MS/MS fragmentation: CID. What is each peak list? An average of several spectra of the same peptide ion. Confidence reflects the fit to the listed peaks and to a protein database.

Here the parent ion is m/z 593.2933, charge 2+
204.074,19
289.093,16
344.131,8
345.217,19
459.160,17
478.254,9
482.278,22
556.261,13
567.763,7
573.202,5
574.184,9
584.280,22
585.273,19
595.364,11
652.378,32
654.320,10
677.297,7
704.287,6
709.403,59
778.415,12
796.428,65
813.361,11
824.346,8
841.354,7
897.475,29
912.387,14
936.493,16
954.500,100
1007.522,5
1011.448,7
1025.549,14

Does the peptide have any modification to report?
Yes, record carbamidomethylation on C1.

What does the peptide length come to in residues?
Its length is 12 residues.

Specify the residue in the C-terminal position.
The residue is arginine (R).

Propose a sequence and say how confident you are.
1) C(+57.02)AGTSGGIHAVR - 99%

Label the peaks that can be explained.
954.500 (y10); 796.428 (y8); 709.403 (y7); 652.378 (y6); 897.475 (y9); 584.280 (parent-H2O²⁺); 482.278 (y4); 345.217 (y3); 204.074 (a2); 459.160 (b5-H2O); 936.493 (y10-H2O); 289.093 (b3); 912.387 (b10); 1025.549 (y11); 778.415 (y8-H2O); 813.361 (a9); 595.364 (y5); 1011.448 (b11); 841.354 (b9); 704.287 (b8); 1007.522 (y11-H2O); 573.202 (b7-H2O)

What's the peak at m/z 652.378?
The ion y6 accounts for m/z 652.378: the last 6 residues (GIHAVR), charge 1+.

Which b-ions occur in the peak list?
b3, b8, b9, b10 and b11.

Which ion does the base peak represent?
For m/z 954.500, the assignment is y10: the last 10 residues (GTSGGIHAVR), charge 1+.